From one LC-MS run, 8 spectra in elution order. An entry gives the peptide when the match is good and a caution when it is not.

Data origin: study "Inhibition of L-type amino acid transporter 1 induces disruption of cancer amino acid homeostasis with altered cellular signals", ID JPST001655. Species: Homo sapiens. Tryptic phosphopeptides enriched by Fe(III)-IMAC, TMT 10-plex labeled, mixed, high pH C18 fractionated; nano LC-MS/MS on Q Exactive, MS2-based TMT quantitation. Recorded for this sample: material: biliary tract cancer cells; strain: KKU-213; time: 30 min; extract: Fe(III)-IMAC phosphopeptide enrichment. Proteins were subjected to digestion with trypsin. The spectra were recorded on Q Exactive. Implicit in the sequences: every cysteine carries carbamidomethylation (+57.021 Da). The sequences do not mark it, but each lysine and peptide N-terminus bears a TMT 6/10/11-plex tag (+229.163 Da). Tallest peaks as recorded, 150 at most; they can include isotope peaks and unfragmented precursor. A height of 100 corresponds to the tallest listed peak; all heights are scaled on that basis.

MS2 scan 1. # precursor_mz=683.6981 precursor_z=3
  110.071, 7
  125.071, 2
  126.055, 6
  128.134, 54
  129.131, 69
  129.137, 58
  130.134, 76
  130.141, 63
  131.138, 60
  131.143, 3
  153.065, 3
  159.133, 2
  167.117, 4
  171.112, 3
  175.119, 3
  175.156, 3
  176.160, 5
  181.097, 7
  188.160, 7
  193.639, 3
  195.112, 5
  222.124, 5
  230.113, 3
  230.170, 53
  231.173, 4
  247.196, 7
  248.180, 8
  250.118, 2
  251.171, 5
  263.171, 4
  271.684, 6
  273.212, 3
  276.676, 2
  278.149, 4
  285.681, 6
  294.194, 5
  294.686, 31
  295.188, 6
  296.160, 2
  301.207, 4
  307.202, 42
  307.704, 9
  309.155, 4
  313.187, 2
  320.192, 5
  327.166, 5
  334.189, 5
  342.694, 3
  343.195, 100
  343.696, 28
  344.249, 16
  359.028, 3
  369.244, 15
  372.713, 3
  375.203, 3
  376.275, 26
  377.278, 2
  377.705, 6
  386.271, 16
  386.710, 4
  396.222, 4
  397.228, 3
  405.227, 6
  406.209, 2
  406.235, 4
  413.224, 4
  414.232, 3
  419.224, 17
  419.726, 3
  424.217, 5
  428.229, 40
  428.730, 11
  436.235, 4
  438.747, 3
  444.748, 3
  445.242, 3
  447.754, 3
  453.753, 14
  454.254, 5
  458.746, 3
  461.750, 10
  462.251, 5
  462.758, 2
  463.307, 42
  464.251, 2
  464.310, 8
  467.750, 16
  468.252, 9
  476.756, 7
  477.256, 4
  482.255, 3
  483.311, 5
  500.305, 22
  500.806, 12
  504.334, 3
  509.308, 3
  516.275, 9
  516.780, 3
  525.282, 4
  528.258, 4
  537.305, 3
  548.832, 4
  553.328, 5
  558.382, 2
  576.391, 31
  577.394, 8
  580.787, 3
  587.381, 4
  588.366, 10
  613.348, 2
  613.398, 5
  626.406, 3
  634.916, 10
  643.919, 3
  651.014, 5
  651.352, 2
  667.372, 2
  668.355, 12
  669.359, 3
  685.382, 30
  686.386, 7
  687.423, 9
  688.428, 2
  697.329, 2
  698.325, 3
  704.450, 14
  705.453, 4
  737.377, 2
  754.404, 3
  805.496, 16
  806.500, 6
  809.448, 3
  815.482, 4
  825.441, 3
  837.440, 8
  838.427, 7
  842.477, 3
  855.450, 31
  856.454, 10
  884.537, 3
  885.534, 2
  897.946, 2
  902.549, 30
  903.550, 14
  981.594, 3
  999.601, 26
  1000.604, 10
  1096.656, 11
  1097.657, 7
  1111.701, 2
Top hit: RPSN[Deamidated]S[Phospho]TPPPTQLSK (prob. 0.90)
Calculated monoisotopic mass: 2048.0709 Da
Precursor mass error: +0.8 ppm
Organism: Homo sapiens
Peak identities:
ion	m/z
y1	376.28
y2	463.31
y3	576.39
y4	704.45
y5	805.50
y6	902.55
y7	999.60
y7++	500.31
y8	1096.66
y8++	548.83
b1	386.27
b1++	193.64
b3++	285.68
b4	685.38
b4++	343.20
y3-H2O	558.38
y4-NH3	687.42
y6-H2O	884.54
y7-H2O	981.59
b3-NH3	553.33
b3-H2O++	276.68
b4-H2O	667.37
b4-NH3	668.36
b4-H2O++	334.19
b5-H3PO4	754.40
b5-H3PO4++	377.71
b6-H3PO4	855.45
b6-H3PO4++	428.23
b7-H3PO4++	476.76
b8-H3PO4++	525.28
internal PP-CO	167.12
internal PP	195.11
internal TQ	230.11
internal TPP-H2O	278.15
internal TPP	296.16
internal PTQ-H2O	309.16
internal PTQ	327.17
internal PPTQ	424.22
internal PPTQL	537.31
tag ion	230.17
tag reporter	128.13
tag reporter	129.13
tag reporter	129.14
tag reporter	130.13
tag reporter	130.14
tag reporter	131.14
tag reporter	131.14
tag ion isotope	231.17
b4++ isotope	343.70
y1 isotope	377.28
b6-H3PO4++ isotope	428.73
y2 isotope	464.31
b7-H3PO4++ isotope	477.26
y7++ isotope	500.81
y3 isotope	577.39
b4-NH3 isotope	669.36
b4 isotope	686.39
y4-NH3 isotope	688.43
y4 isotope	705.45
y5 isotope	806.50
b6-H3PO4 isotope	856.45
y6-H2O isotope	885.53
y6 isotope	903.55
y7 isotope	1000.60
y8 isotope	1097.66

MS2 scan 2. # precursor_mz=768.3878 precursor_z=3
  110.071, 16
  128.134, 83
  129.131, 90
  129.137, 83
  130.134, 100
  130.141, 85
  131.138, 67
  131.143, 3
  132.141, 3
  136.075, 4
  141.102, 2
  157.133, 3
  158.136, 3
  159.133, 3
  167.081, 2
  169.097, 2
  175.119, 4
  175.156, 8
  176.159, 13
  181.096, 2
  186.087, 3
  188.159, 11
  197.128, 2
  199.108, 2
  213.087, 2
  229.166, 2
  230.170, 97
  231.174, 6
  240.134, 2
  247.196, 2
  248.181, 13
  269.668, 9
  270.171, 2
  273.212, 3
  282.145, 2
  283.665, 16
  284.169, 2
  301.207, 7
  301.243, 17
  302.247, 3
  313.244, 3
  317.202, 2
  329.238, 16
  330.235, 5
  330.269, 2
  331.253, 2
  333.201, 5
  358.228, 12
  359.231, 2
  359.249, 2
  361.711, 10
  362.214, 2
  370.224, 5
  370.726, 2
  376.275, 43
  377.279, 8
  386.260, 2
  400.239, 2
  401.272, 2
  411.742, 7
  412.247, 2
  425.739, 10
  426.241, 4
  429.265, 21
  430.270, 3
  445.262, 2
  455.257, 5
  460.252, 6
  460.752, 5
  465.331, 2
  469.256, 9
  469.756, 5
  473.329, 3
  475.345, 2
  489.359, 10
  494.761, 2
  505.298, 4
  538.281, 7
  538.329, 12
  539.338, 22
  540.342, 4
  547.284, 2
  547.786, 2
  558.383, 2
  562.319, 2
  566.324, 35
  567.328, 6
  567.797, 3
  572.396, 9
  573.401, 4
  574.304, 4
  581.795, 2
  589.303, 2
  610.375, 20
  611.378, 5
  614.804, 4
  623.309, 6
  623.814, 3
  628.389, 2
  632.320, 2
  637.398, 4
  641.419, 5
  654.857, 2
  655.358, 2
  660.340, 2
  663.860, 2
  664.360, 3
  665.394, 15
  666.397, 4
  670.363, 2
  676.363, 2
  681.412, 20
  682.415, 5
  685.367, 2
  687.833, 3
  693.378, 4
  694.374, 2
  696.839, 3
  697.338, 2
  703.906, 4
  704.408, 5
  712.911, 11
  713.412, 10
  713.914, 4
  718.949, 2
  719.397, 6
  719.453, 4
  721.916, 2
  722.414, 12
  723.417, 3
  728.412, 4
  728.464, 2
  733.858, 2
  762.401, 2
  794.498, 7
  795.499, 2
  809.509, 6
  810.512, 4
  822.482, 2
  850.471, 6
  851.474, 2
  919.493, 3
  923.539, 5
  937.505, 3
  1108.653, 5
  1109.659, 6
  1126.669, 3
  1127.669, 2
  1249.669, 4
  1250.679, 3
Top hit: AQHVGQSSS[Phospho]STELAAYK with an M+1 precursor (prob. 0.45); alternatively AQHVGQSS[Phospho]SSTELAAYK with an M+1 precursor (prob. 0.40)
Organism: Homo sapiens
Peak identities (best match):
ion	m/z
y1	376.28
y2	539.34
y3	610.38
y4	681.41
y5	794.50
y6	923.54
b1	301.21
b2	429.27
b3	566.32
b3++	283.67
b4	665.39
b4++	333.20
b5	722.41
b5++	361.71
b6	850.47
b6++	425.74
b7	937.51
b7++	469.26
y1-NH3	359.25
b5-H2O	704.41
b7-H2O	919.49
b7-H2O++	460.25
b9-H3PO4++	547.28
a1	273.21
a2	401.27
a3	538.33
a4	637.40
a6	822.48
internal GQ	186.09
Imm-H	110.07
Imm-Y	136.08
tag ion	230.17
tag reporter	128.13
tag reporter	129.13
tag reporter	129.14
tag reporter	130.13
tag reporter	130.14
tag reporter	131.14
tag reporter	131.14
tag reporter isotope	132.14
tag ion isotope	231.17
b3++ isotope	284.17
b5++ isotope	362.21
y1 isotope	377.28
b6++ isotope	426.24
b2 isotope	430.27
b7-H2O++ isotope	460.75
b7++ isotope	469.76
y2 isotope	540.34
b9-H3PO4++ isotope	547.79
b3 isotope	567.33
y3 isotope	611.38
b4 isotope	666.40
y4 isotope	682.42
b5 isotope	723.42
y5 isotope	795.50
b6 isotope	851.47

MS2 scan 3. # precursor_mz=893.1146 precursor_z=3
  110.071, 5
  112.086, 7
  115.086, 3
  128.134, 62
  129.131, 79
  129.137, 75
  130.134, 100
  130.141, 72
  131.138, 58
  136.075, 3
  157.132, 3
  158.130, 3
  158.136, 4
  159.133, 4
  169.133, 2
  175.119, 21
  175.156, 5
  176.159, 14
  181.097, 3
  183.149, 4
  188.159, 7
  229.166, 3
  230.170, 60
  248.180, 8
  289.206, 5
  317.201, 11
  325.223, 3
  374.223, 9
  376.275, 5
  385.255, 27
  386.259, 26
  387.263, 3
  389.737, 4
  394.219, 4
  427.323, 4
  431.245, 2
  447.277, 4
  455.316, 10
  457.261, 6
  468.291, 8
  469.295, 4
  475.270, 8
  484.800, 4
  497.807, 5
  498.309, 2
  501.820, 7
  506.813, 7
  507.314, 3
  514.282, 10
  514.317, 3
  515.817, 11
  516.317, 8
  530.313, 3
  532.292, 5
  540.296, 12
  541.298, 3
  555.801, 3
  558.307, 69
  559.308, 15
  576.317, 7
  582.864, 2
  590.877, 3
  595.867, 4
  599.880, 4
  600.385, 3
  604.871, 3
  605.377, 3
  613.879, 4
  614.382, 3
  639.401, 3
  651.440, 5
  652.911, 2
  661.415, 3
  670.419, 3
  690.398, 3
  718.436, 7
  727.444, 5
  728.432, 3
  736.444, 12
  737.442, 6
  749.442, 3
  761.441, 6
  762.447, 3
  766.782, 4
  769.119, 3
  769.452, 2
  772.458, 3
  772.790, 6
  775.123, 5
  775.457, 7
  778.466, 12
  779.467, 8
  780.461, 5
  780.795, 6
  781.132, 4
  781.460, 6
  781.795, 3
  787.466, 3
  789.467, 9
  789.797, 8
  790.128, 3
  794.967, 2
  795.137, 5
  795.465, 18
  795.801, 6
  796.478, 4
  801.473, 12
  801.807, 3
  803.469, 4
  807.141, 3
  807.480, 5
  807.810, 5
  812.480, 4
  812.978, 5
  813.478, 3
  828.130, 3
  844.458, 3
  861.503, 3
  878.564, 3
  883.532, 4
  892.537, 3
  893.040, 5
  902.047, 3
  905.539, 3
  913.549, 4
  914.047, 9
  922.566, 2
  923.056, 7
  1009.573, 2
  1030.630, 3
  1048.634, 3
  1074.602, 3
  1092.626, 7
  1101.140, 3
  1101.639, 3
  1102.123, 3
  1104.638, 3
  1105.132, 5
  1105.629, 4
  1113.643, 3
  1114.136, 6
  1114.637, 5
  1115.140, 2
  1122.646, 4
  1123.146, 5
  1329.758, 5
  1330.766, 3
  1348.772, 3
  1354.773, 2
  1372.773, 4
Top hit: SGTTPKPVINS[Phospho]T[Phospho]PGRT[Phospho]PLR (prob. 0.90)
Calculated monoisotopic mass: 2676.3208 Da
Precursor mass error: +0.4 ppm
Organism: Homo sapiens
Peak identities:
ion	m/z
y1	175.12
y3	385.26
b1	317.20
b2	374.22
b3	475.27
b4	576.32
b6	1030.63
b6++	515.82
b8++	613.88
b9++	670.42
b10++	727.44
y4-H3PO4	468.29
y7-H3PO4	778.47
y7-H3PO4++	389.74
b3-H2O	457.26
b4-H2O	558.31
b6-H2O++	506.81
b8-H2O++	604.87
b9-H2O++	661.42
b10-H2O++	718.44
a1	289.21
a3	447.28
internal PKPV	651.44
internal PKPVIN	878.56
Imm-R-NH3	112.09
tag ion	230.17
tag reporter	128.13
tag reporter	129.13
tag reporter	129.14
tag reporter	130.13
tag reporter	130.14
tag reporter	131.14
y4-H3PO4 isotope	469.30
b6-H2O++ isotope	507.31
b6++ isotope	516.32
b4-H2O isotope	559.31
b8-H2O++ isotope	605.38
b8++ isotope	614.38
y7-H3PO4 isotope	779.47

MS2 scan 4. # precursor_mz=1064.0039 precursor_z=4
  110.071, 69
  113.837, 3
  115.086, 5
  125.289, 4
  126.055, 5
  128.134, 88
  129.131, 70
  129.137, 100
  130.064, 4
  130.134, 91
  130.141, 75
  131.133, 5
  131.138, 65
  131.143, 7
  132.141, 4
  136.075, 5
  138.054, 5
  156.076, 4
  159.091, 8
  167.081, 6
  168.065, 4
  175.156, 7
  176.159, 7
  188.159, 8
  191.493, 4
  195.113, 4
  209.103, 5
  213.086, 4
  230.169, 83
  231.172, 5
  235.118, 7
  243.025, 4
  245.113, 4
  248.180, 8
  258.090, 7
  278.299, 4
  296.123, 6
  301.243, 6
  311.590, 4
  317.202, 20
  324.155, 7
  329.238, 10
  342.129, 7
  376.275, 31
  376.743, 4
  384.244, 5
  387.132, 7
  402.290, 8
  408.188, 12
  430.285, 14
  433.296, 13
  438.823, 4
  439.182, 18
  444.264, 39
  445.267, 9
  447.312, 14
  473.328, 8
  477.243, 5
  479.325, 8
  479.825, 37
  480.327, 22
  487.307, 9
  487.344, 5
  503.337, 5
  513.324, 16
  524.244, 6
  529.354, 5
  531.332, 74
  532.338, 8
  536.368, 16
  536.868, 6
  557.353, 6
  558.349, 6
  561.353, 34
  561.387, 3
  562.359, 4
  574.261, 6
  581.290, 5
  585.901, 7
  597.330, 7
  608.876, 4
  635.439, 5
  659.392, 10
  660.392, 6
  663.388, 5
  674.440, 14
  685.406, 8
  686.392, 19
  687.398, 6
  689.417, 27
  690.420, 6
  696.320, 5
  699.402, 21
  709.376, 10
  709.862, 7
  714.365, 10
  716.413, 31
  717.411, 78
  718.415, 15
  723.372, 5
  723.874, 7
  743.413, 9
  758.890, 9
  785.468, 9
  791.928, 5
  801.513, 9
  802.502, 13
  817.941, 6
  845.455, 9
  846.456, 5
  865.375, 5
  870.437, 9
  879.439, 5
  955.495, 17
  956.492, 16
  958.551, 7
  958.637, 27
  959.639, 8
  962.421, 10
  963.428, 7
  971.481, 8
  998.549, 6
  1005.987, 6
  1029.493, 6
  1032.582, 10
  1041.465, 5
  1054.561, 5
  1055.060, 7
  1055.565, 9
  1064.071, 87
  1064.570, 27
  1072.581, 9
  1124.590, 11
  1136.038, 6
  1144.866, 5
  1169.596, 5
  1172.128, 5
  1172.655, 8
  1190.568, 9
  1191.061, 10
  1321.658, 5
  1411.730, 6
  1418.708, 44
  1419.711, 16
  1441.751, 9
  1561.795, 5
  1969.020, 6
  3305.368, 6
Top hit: SLTWPPSGS[Phospho]PSHAGTTPPEN[Deamidated]GLSEHPCETEQINAK (prob. 0.85)
Calculated monoisotopic mass: 4251.9826 Da
Precursor mass error: +0.9 ppm
Organism: Homo sapiens
Peak identities:
ion	m/z
y1	376.28
y2	447.31
y3	561.35
y4	674.44
y5	802.50
y7	1032.58
y9	1321.66
y10	1418.71
y10++	709.86
y15++	971.48
y19++	1190.57
b1	317.20
b2	430.29
b3	531.33
b4	717.41
b7	998.55
y5-NH3	785.47
b3-H2O	513.32
b4-H2O	699.40
b9-H3PO4	1124.59
b12-H3PO4++	723.37
b13-H3PO4++	758.89
b21-H3PO4++	1136.04
a2	402.29
a3	503.34
a4	689.42
internal PP	195.11
internal HA	209.10
internal HP	235.12
internal PC	258.09
internal PPE	324.16
internal PEN[Deamidated]	342.13
internal PCE	387.13
internal PPEN[Deamidated]	439.18
Imm-H	110.07
Imm-W	159.09
tag ion	230.17
tag reporter	128.13
tag reporter	129.13
tag reporter	129.14
tag reporter	130.13
tag reporter	130.14
tag reporter	131.13
tag reporter	131.14
tag reporter	131.14
tag reporter isotope	132.14
tag ion isotope	231.17
b3 isotope	532.34
y3 isotope	562.36
a4 isotope	690.42
b4 isotope	718.42
b12-H3PO4++ isotope	723.87
y19++ isotope	1191.06
y10 isotope	1419.71

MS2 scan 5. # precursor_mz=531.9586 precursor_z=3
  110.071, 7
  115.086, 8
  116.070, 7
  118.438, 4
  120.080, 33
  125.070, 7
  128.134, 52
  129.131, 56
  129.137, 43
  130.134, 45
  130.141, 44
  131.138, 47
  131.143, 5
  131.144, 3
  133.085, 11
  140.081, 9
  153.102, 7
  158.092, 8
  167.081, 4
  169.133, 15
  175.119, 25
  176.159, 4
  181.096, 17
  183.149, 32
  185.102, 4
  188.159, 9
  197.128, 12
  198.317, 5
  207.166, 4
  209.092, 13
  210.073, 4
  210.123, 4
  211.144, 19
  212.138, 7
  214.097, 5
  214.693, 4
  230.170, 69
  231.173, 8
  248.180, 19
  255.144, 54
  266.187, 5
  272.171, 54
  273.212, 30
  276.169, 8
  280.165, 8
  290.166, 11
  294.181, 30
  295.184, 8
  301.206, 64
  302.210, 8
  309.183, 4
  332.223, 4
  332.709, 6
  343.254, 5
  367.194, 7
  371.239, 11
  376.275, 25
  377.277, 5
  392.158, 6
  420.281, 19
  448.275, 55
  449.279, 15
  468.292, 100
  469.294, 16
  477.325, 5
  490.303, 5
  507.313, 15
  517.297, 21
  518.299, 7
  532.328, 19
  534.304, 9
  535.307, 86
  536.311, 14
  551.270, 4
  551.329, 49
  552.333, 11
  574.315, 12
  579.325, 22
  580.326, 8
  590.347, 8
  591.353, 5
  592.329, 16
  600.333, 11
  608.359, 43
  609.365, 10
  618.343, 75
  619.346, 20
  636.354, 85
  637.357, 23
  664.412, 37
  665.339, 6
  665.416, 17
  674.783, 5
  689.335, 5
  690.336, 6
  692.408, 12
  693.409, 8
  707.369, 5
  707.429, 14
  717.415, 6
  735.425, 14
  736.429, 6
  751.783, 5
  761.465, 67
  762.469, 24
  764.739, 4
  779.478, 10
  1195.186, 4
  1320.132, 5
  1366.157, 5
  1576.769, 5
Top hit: AFSTVPLT[Phospho]PVPR (prob. 0.99)
Calculated monoisotopic mass: 1592.8530 Da
Precursor mass error: +0.6 ppm
Organism: Homo sapiens
Peak identities:
ion	m/z
y1	175.12
y2	272.17
y3	371.24
y4	468.29
b1	301.21
b2	448.28
b3	535.31
b4	636.35
b5	735.43
y1-NH3	158.09
y2-NH3	255.14
y5-H3PO4	551.33
y5-H3PO4++	276.17
y6-H3PO4	664.41
y6-H3PO4++	332.71
y7-H3PO4	761.47
b3-H2O	517.30
b4-H2O	618.34
b5-H2O	717.42
a1	273.21
a2	420.28
a3	507.31
a4	608.36
a5	707.43
internal VP-CO	169.13
internal PL-CO	183.15
internal VP	197.13
internal PL	211.14
internal PVP	294.18
internal PLT[Phospho]	392.16
Imm-F	120.08
tag ion	230.17
tag reporter	128.13
tag reporter	129.13
tag reporter	129.14
tag reporter	130.13
tag reporter	130.14
tag reporter	131.14
tag reporter	131.14
tag reporter	131.14
tag ion isotope	231.17
internal PVP isotope	295.18
b1 isotope	302.21
b2 isotope	449.28
y4 isotope	469.29
b3-H2O isotope	518.30
b3 isotope	536.31
y5-H3PO4 isotope	552.33
a4 isotope	609.37
b4-H2O isotope	619.35
b4 isotope	637.36
y6-H3PO4 isotope	665.42
b5 isotope	736.43
y7-H3PO4 isotope	762.47

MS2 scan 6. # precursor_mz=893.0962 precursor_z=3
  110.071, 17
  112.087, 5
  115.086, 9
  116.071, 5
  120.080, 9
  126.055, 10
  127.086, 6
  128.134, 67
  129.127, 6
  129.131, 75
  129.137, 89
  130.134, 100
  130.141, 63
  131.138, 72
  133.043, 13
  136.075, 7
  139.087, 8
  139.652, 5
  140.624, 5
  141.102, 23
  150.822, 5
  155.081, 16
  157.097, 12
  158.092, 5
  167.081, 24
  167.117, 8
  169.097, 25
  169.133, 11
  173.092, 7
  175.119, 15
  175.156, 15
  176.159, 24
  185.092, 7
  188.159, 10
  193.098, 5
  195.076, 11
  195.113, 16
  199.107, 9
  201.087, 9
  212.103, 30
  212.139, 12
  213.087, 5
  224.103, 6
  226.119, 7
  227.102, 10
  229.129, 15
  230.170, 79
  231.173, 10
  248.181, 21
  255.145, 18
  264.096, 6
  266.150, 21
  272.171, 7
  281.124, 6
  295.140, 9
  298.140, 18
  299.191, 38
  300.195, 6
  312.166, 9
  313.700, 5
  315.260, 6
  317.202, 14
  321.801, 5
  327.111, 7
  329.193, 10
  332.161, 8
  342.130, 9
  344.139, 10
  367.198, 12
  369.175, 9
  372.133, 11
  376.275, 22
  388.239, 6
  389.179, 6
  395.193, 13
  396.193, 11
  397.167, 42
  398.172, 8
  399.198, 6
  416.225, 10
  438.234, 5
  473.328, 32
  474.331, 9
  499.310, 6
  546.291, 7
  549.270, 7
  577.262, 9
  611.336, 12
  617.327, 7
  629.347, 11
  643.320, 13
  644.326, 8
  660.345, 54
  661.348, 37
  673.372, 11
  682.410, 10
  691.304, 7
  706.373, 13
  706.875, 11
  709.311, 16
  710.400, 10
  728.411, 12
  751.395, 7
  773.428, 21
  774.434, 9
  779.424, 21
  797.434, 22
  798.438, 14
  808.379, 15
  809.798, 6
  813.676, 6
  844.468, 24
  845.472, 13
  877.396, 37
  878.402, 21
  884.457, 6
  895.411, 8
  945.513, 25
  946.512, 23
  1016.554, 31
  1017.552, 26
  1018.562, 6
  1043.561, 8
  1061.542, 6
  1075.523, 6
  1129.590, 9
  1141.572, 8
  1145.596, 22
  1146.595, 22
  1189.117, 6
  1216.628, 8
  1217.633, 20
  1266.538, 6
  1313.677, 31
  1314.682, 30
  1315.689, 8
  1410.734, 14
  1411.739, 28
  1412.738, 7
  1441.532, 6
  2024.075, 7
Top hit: S[Phospho]PTNVSPNCPPAEATALPFSGPR with an M+1 precursor (prob. 0.98)
Calculated monoisotopic mass: 2675.2618 Da
Organism: Homo sapiens
Peak identities:
ion	m/z
y1	175.12
y2	272.17
y3	329.19
y4	416.23
y6	660.35
y7	773.43
y8	844.47
y9	945.51
y10	1016.55
y11	1145.60
y12	1216.63
y13	1313.68
y14	1410.73
b1	397.17
b4	709.31
b5	808.38
b6	895.41
b9	1266.54
y1-NH3	158.09
y2-NH3	255.15
y3-NH3	312.17
y4-NH3	399.20
y6-NH3	643.32
b3-H2O	577.26
b4-H3PO4	611.34
b4-H2O	691.30
b5-H3PO4	710.40
b6-H3PO4	797.43
b6-H2O	877.40
a1	369.18
internal PPA	266.15
internal PAE	298.14
internal PFS	332.16
internal PNC	372.13
internal PFSG	389.18
internal PPAE	395.19
Imm-R-NH3	112.09
Imm-F	120.08
Imm-C(cam)	133.04
tag ion	230.17
tag reporter	128.13
tag reporter	129.13
tag reporter	129.13
tag reporter	129.14
tag reporter	130.13
tag reporter	130.14
tag reporter	131.14
tag ion isotope	231.17
b1 isotope	398.17
y6-NH3 isotope	644.33
y6 isotope	661.35
y7 isotope	774.43
b6-H3PO4 isotope	798.44
y8 isotope	845.47
b6-H2O isotope	878.40
y9 isotope	946.51
y10 isotope	1017.55
y10 2nd isotope	1018.56
y11 isotope	1146.60
y12 isotope	1217.63
y13 isotope	1314.68
y13 2nd isotope	1315.69
y14 isotope	1411.74
y14 2nd isotope	1412.74

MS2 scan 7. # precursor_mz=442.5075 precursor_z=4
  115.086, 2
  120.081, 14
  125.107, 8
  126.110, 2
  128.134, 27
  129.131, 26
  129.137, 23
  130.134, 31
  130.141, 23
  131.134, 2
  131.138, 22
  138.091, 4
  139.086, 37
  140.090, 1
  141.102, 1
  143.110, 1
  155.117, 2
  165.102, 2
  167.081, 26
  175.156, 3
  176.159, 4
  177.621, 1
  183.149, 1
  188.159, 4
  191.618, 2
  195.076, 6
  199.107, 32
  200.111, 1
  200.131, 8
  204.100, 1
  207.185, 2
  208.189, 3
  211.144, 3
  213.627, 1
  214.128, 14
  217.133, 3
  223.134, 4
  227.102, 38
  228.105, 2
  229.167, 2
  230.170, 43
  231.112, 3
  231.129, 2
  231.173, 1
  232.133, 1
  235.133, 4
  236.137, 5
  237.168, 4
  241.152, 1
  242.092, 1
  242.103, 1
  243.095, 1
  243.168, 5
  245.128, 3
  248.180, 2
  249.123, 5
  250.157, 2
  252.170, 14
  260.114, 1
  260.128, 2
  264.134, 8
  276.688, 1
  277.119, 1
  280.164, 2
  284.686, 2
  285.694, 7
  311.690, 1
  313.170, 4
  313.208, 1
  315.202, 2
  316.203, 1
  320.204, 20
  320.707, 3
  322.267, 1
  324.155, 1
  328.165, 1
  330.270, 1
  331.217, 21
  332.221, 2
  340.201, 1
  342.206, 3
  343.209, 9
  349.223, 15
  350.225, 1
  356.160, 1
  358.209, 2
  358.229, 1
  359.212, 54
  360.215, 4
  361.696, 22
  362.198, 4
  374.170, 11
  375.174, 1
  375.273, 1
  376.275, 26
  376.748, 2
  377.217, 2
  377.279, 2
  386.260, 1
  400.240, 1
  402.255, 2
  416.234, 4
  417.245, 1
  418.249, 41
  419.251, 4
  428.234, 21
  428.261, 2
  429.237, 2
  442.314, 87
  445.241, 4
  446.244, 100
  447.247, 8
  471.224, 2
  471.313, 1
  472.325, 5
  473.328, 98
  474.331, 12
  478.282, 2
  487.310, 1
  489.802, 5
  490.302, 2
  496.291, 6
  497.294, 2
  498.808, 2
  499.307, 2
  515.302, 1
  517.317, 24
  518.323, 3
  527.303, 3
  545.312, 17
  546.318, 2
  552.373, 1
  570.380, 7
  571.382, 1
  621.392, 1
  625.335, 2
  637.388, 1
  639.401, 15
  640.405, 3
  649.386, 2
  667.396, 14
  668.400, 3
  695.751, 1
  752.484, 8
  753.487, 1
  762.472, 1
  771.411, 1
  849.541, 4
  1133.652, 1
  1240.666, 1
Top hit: ESVPEFPLS[Dehydrated]PPK (prob. 0.90)
Calculated monoisotopic mass: 1766.0020 Da
Precursor mass error: -0.6 ppm
Organism: Homo sapiens
Peak identities:
ion	m/z
y1	376.28
y2	473.33
y2++	237.17
y3	570.38
y3++	285.69
y4	639.40
y4++	320.20
y5	752.48
y5++	376.75
y6	849.54
y7++	498.81
b1	359.21
b2	446.24
b3	545.31
b5	771.41
y3-H2O	552.37
y4-H2O	621.39
y4-NH3++	311.69
y7-H2O++	489.80
b2-H2O	428.23
b3-H2O	527.30
a1	331.22
a2	418.25
a3	517.32
internal S[Dehydrated]P-CO	139.09
internal S[Dehydrated]P	167.08
internal PL-CO	183.15
internal PE-CO	199.11
internal PL	211.14
internal FP-CO	217.13
internal PE	227.10
internal FP	245.13
internal EF-CO	249.12
internal S[Dehydrated]PP	264.13
internal EF	277.12
internal PLS[Dehydrated]	280.16
internal PEF-H2O	356.16
internal PEF	374.17
internal PLS[Dehydrated]P	377.22
internal PEFP	471.22
Imm-F	120.08
tag ion	230.17
tag reporter	128.13
tag reporter	129.13
tag reporter	129.14
tag reporter	130.13
tag reporter	130.14
tag reporter	131.13
tag reporter	131.14
internal S[Dehydrated]P-CO isotope	140.09
internal PE-CO isotope	200.11
internal PE isotope	228.11
tag ion isotope	231.17
y4++ isotope	320.71
a1 isotope	332.22
b1 isotope	360.22
internal PEF isotope	375.17
y1 isotope	377.28
a2 isotope	419.25
b2-H2O isotope	429.24
b2 isotope	447.25
y2 isotope	474.33
y7-H2O++ isotope	490.30
y7++ isotope	499.31
a3 isotope	518.32
b3 isotope	546.32
y3 isotope	571.38
y4 isotope	640.41
y5 isotope	753.49

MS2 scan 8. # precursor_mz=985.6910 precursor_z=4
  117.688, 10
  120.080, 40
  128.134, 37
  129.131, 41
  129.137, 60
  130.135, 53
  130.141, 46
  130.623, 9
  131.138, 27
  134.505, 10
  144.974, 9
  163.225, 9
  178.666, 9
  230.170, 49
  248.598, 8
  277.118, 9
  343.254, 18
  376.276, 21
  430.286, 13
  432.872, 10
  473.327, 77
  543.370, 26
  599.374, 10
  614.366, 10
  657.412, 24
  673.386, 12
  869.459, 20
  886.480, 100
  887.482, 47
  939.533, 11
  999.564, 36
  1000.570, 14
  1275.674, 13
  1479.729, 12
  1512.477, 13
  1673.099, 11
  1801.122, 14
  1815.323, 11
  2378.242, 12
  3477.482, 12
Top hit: LSLNNDIFEANS[Phospho]DS[Phospho]DQQSETKEDTS[Phospho]PK (prob. 0.20); alternatively LSLNNDIFEANS[Phospho]DSDQQS[Phospho]ETKEDTS[Phospho]PK (prob. 0.15); alternatively LSLNNDIFEANSDS[Phospho]DQQS[Phospho]ETKEDTS[Phospho]PK (prob. 0.15)
Peak identities (best match):
ion	m/z
y1	376.28
y2	473.33
b1	343.25
b2	430.29
b3	543.37
b4	657.41
b6	886.48
b7	999.56
b9	1275.67
y8-H3PO4++	673.39
b6-NH3	869.46
internal FE	277.12
Imm-F	120.08
tag ion	230.17
tag reporter	128.13
tag reporter	129.13
tag reporter	129.14
tag reporter	130.14
tag reporter	130.14
tag reporter	131.14
b6 isotope	887.48
b7 isotope	1000.57